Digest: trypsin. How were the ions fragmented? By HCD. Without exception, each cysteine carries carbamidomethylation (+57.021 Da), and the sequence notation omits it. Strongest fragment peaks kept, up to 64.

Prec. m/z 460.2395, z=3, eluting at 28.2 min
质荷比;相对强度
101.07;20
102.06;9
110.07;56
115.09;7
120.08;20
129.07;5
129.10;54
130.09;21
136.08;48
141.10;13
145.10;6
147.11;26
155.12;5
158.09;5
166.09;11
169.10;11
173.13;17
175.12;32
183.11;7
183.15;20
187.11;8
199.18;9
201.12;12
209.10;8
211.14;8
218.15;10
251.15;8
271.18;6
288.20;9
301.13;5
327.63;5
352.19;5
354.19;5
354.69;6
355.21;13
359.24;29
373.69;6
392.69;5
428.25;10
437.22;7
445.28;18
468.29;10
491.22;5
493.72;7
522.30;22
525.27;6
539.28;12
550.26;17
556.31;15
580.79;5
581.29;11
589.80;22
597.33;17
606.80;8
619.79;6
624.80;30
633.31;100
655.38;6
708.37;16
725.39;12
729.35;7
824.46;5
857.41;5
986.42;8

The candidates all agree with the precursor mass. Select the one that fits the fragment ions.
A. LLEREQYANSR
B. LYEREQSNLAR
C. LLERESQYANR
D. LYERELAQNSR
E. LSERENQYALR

LSERENQYALR, candidate E.

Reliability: almost certain, 99%
What each peak is: 101.07 -> Q immonium; 102.06 -> E immonium; 136.08 -> Y immonium; 158.09 -> y(1)-NH3; 173.13 -> a(2); 175.12 -> y(1); 183.11 -> b(2)-H2O; 201.12 -> b(2); 271.18 -> y(2)-NH3; 288.20 -> y(2); 359.24 -> y(3); 522.30 -> y(4); 525.27 -> y(8)^2+; 580.79 -> y(9)-H2O^2+; 581.29 -> y(9)-NH3^2+; 589.80 -> y(9)^2+; 624.80 -> y(10)-NH3^2+; 633.31 -> y(10)^2+; 729.35 -> b(6); 857.41 -> b(7)
Likely co-fragmented peptide: KLDAQVQELHAK [z=3] - 147.11 -> y(1); 218.15 -> y(2); 355.21 -> y(3); 428.25 -> b(4); 468.29 -> y(4); 556.31 -> b(5); 597.33 -> y(5); 655.38 -> b(6); 725.39 -> y(6); 824.46 -> y(7)